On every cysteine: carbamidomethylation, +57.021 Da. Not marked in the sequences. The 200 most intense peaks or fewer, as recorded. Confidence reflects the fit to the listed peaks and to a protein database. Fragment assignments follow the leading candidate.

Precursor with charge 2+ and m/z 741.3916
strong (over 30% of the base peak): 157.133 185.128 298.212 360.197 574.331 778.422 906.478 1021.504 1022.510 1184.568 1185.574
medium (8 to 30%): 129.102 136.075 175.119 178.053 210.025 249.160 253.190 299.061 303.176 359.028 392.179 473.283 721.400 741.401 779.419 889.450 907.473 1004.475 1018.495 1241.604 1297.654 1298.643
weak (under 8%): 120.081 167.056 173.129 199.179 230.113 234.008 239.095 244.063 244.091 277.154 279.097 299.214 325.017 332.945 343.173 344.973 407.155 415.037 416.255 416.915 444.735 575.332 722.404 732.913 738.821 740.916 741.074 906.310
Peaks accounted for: 175.119 y1 | 303.176 y3 | 360.197 y4 | 473.283 y5 | 574.331 y6 | 721.400 y7 | 778.422 y8 | 906.478 y9 | 1021.504 y10 | 1184.568 y11 | 1297.654 y12 | 185.128 b2 | 298.212 b3 | 343.173 y4-NH3 | 889.450 y9-NH3 | 444.735 y9-H2O^2 | 1004.475 y10-NH3 | 157.133 a2 | 244.091 internal-DQ | 249.160 internal-LY-CO | 277.154 internal-LY | 279.097 internal-YD | 392.179 internal-LYD | 407.155 internal-YDQ | 120.081 immonium F | 136.075 immonium Y | 299.214 b3 isotope | 575.332 y6 isotope | 722.404 y7 isotope | 779.419 y8 isotope | 907.473 y9 isotope | 1022.510 y10 isotope | 1185.574 y11 isotope
Ranked matches:
* ALLYDQGFTIGGAR (prob. 99%)
Modifications: none | Chemical formula: C67H104N18O20 | Source protein: HTH merR-type domain-containing protein (PA2737, Q9I0A5) | Stretches of unproven order: A1-L2, G12-A13

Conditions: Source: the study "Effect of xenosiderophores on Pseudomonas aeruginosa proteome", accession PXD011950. The sample was prepared from Pseudomonas aeruginosa PAO1. Sample conditions: strain: PAO1; material: cell lysate; medium: iron-starvation medium. enzyme=trypsin. For these measurements the instrument was Q Exactive.